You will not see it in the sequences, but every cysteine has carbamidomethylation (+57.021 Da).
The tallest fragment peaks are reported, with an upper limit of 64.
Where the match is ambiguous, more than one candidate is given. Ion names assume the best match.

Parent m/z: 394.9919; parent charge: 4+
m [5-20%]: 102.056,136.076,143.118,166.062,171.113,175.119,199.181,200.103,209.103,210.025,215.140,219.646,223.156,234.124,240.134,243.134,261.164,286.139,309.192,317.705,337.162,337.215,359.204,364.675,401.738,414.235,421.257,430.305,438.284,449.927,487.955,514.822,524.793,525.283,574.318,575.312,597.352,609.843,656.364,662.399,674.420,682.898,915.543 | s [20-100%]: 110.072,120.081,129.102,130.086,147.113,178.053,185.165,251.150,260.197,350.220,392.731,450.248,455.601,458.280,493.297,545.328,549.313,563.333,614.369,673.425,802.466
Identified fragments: 129.102 (y(1)-H2O+), 147.113 (y(1)+), 455.601 (y(12)+++), 251.150 (int. LH), 493.297 (y(13)+++), 130.086 (y(1)-NH3+), 110.072 (immonium H), 614.369 (y(11)++), 260.197 (y(2)+), 549.313 (b(5)+), 450.248 (int. LHAQ), 545.328 (y(5)+), 458.280 (y(8)++), 185.165 (a(2)+), 350.220 (b(3)+), 802.466 (y(7)+), 673.425 (y(6)+), 392.731 (y(7)-H2O++), 215.140 (int. LE-CO), 200.103 (int. AQ), 223.156 (int. LH-CO), 662.399 (b(6)+), 209.103 (int. HA), 430.305 (y(4)+), 286.139 (int. DAV), 143.118 (int. AV-CO), 102.056 (immonium E), 915.543 (y(8)+), 421.257 (b(4)+), 514.822 (y(9)++), 609.843 (b(11)++), 243.134 (int. LE), 337.162 (int. HAQ), 414.235 (int. KDAV), 401.738 (y(7)++), 171.113 (int. AV), 682.898 (y(12)++), 337.215 (y(6)++)
Top hit: VLHAQILEKDAVIK - 99%
Calculated mass: 1575.9348 Da; Error: +2.3 ppm; Source protein: Angiomotin-like protein 2 (AMOTL2, Q9Y2J4); Location: 631-644; Order not shown by the fragments: none

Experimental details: Biological source: Homo sapiens. Sample details: strain: HEK293T; medium: DMEM with 10% fetal calf serum and 2 mM glutamine; method: Q Exactive, HCD, label-free. Enzyme: trypsin. Fragmentation method: HCD.